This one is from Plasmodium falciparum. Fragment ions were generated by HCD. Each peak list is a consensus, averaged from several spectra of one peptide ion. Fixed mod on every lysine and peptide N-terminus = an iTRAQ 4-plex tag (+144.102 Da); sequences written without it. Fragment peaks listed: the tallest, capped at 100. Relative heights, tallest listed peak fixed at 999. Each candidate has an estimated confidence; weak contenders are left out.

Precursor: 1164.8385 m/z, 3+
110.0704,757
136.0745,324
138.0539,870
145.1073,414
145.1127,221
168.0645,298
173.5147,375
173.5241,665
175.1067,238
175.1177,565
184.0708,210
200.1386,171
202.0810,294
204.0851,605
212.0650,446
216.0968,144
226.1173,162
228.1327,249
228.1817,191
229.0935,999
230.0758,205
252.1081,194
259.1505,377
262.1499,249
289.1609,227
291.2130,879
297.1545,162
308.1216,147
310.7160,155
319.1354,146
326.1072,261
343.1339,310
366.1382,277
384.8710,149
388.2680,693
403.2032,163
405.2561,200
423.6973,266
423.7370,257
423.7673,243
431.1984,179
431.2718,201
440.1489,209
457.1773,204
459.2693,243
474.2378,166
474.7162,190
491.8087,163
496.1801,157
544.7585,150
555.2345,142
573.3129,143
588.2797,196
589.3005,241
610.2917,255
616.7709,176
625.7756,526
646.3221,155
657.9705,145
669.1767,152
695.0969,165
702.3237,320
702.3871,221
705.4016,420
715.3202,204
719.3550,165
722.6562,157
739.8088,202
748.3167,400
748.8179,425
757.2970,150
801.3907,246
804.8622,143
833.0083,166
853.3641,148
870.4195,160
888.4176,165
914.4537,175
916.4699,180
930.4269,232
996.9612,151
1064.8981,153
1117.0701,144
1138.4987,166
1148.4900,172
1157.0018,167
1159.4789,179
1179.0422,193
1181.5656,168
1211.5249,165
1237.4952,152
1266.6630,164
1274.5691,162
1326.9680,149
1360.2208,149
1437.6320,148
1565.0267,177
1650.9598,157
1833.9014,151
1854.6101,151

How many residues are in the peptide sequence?
30 amino acid residues.

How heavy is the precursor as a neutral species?
The calculation (m/z − 1.00728) × 3 returns 3491.494 Da.

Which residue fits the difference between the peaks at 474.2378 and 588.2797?
The interval measures 114.0419 and matches asparagine (N), residue mass 114.0429.

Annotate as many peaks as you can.
  175.1177 y1
  289.1609 y2
  474.2378 y4
  588.2797 y5
  702.3237 y6
  801.3907 y7
  1274.5691 y12
  1437.6320 y13
  259.1505 b1
  610.2917 b4
  431.1984 b6²⁺
  474.7162 b7²⁺
  625.7756 b10²⁺
  748.3167 b12²⁺
  804.8622 b13²⁺
  930.4269 b7-H2O
  616.7709 b10-H2O²⁺
  739.8088 b12-NH3²⁺
  853.3641 b14-NH3²⁺
  308.1216 internal-YGS
  343.1339 internal-NNN
  110.0704 imm. H
  136.0745 imm. Y
  145.1073 cleaved tag
  748.8179 b12²⁺ iso1

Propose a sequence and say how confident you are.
{"NSTYHNSTSNMNINADM[+15.9949]YGSTNNVNNNANR": 0.98}

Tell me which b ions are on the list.
b1, b4, b6, b7, b10, b12 and b13.

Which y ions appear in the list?
y1, y2, y4, y5, y6, y7, y12 and y13.